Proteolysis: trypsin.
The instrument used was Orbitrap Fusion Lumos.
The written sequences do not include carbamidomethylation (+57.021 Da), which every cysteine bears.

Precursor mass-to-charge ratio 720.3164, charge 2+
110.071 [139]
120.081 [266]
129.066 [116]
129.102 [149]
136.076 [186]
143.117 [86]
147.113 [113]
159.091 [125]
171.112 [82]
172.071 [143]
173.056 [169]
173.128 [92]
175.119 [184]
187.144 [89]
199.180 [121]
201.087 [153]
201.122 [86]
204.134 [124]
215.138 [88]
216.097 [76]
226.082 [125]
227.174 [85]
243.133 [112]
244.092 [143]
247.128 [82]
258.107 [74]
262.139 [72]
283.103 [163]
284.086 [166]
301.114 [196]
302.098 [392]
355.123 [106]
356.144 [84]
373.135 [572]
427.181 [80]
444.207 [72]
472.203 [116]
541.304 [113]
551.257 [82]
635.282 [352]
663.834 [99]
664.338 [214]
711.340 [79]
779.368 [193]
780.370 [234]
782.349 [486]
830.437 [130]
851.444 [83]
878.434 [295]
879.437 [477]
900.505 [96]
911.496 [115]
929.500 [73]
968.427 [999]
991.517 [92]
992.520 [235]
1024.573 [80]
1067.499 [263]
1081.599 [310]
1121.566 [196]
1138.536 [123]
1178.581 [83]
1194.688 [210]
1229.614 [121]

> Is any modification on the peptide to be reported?
No, none.

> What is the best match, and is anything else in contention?
1. DGEAVWFGCDVGK (99%)

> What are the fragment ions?
147.113  y_1
204.134  y_2
635.282  y_6
782.349  y_7
968.427  y_8
1067.499  y_9
1138.536  y_10
173.056  b_2
302.098  b_3
373.135  b_4
472.203  b_5
129.102  y_1-H2O
284.086  b_3-H2O
355.123  b_4-H2O
444.207  a_5
258.107  GEA internal
120.081  immonium F
159.091  immonium W

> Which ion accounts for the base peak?
Identity of m/z 968.427: y_8 - the last 8 residues (WFGCDVGK), charge 1+.

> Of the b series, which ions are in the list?
b2, b3, b4 and b5.

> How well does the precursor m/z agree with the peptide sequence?
Calculation gives m/z 720.3166, hence an error of -0.3 ppm.